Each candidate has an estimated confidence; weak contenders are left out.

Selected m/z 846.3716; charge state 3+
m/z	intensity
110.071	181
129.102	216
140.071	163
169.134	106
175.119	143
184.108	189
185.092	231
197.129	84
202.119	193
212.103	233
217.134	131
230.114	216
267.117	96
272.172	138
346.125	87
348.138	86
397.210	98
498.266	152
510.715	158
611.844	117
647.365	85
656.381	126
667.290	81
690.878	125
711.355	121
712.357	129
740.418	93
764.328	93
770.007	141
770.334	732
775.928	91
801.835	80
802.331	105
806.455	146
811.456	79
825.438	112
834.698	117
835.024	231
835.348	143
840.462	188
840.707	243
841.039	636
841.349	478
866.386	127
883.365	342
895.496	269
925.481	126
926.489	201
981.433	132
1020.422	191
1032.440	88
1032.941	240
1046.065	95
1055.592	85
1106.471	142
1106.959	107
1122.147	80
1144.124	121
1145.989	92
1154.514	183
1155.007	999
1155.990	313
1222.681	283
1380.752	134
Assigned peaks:
- 175.119: y1 +R
- 667.290: y5
- 883.365: y7 +SE
- 1020.422: y8 +H
- 510.715: y8++
- 801.835: y13++
- 1032.440: y17++
- 230.114: b2 +QT
- 1145.989: y19-NH3++
- 212.103: b2-H2O
- 202.119: a2
- 348.138: int. PFC
- 110.071: H immonium
- 802.331: y13++ 13C
Assignment: QTPFCTEKAFNSYHSETEMMR
Reliability: highly likely, 90%
Mods: none; Formula: C108H161N29O36S3; Bonds covered: 7 of 20; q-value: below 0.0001; Source protein: Glycine dehydrogenase (decarboxylating) (gcvP, B2UNH4); Species: Akkermansia muciniphila; Measured neutral mass: 2536.093 Da

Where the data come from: Derived from Akkermansia muciniphila ATCC BAA-835. Sample details: strain: MucT (ATCC BAA-835); material: cells; medium: basal medium; treatment: vehicle control; time: 21 h. Digestion was done with trypsin. Fragmentation: HCD; instrument: Orbitrap Exploris 480.